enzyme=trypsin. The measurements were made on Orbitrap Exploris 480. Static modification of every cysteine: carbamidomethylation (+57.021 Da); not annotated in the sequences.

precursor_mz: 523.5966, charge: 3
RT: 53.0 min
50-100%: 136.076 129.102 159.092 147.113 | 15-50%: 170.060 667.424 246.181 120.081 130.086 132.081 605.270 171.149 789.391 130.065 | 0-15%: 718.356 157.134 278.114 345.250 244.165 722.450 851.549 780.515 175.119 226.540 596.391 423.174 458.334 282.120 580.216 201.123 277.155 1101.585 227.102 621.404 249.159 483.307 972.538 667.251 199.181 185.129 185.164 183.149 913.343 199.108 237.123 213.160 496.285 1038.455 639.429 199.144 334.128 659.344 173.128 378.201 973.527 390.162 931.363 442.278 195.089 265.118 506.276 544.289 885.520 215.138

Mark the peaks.
129.102 (y1-H2O) | 130.086 (y1-NH3) | 136.076 (Imm-Y) | 147.113 (y1) | 159.092 (Imm-W) | 173.128 (y3 2+) | 246.181 (y2) | 282.120 (SGH internal) | 345.250 (y3) | 378.201 (TYL internal) | 458.334 (y4) | 621.404 (y5) | 722.450 (y6) | 972.538 (y8) | 1101.585 (y9)

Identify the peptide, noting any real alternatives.
WSGHESYTYLVVK - 0.99

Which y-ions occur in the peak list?
y1, y2, y3, y4, y5, y6, y8 and y9.

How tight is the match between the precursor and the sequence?
+0.6 ppm, based on a calculated m/z of 523.5963.

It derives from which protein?
Uncharacterized protein (Ferpe_0322, H9UAC0), residues 23 to 35.

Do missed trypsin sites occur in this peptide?
Zero missed sites.